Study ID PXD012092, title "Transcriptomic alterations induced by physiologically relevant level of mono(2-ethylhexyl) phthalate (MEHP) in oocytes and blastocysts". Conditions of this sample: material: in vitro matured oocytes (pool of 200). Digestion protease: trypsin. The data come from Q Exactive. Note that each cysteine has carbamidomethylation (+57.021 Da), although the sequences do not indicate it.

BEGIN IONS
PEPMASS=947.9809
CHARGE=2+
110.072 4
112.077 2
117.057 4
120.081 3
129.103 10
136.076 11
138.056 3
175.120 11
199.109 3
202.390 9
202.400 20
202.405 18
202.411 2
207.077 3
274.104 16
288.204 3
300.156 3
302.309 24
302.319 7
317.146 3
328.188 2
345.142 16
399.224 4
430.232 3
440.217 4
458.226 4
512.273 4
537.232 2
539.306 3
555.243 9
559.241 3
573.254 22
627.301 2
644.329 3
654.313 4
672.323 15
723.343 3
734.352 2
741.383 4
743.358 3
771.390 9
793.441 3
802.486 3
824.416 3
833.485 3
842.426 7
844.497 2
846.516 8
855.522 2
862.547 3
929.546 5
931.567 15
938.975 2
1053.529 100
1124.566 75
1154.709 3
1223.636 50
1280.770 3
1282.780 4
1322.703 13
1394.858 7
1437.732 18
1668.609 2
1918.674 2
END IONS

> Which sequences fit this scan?
TGDALDVVAPCSAVNHLR, 99%

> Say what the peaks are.
y1 (175.120) | y2 (288.204) | y4 (539.306) | y9 (1053.529) | y10 (1124.566) | y11 (1223.636) | y12 (1322.703) | y13 (1437.732) | b3 (274.104) | b4 (345.142) | b5 (458.226) | b6 (573.254) | b7 (672.323) | b8 (771.390) | b9 (842.426) | b5-H2O (440.217) | b6-H2O (555.243) | b7-H2O (654.313) | b9-H2O (824.416) | a4 (317.146) | a5 (430.232) | a7 (644.329) | precursor-H2O^2 (938.975) | internal-DAL (300.156) | internal-LDV (328.188) | internal-ALDV (399.224) | immonium H (110.072)

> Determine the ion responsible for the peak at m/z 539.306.
The ion y4 accounts for m/z 539.306: the last 4 residues (NHLR), charge 1+.

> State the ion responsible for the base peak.
The annotation at m/z 1053.529 is y9, which stands for the last 9 residues (PCSAVNHLR), charge 1+.

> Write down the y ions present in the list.
y1, y2, y4, y9, y10, y11, y12 and y13.

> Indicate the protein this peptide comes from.
Thimet oligopeptidase (THOP1, Q1JPJ8), residues 8 to 25.